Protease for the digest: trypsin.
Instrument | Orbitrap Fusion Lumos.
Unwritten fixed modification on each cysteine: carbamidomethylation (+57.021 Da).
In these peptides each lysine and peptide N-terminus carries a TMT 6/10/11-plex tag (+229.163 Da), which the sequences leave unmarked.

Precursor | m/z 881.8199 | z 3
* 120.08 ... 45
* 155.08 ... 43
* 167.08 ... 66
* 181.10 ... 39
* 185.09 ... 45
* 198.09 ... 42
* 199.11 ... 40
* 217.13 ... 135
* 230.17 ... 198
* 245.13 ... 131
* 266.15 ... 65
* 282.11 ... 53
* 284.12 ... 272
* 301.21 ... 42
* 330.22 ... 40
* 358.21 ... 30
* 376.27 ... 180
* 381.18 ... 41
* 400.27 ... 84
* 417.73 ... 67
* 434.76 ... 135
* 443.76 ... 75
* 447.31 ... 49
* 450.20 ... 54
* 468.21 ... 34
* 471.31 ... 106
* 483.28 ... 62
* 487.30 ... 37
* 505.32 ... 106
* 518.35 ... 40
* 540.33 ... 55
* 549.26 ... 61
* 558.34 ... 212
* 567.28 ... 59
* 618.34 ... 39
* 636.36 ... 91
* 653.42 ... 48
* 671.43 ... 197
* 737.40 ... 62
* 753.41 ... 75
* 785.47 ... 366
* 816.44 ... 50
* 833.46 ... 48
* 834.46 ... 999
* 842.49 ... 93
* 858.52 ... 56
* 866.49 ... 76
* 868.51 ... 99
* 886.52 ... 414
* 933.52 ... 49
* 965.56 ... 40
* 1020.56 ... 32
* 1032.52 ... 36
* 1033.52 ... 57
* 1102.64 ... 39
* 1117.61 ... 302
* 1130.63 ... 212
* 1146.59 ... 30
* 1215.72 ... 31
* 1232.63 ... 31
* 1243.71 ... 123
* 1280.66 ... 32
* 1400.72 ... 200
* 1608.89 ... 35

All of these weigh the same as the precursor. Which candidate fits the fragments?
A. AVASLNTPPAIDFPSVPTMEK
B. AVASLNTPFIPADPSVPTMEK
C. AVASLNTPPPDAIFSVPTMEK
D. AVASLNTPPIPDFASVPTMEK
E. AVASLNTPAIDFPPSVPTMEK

Option B, AVASLNTPFIPADPSVPTMEK.

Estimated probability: 0.99
What each peak is:
376.27  y1
505.32  y2
636.36  y3
737.40  y4
834.46  y5
417.73  y5^2
933.52  y6
1020.56  y7
1117.61  y8
1232.63  y9
1400.72  y11
301.21  b1
400.27  b2
471.31  b3
558.34  b4
671.43  b5
785.47  b6
886.52  b7
1130.63  b9
1243.71  b10
487.30  y2-H2O
618.34  y3-H2O
816.44  y5-H2O
540.33  b4-H2O
653.42  b5-H2O
868.51  b7-H2O
965.56  b8-H2O
858.52  a7
1102.64  a9
1215.72  a10
167.08  internal PS-H2O
181.10  internal TP-H2O
185.09  internal PS
199.11  internal TP
217.13  internal PF-CO
245.13  internal PF
284.12  internal PAD
358.21  internal PFI
381.18  internal PADP
468.21  internal PADPS
567.28  internal PADPSV
120.08  imm F
230.17  intact tag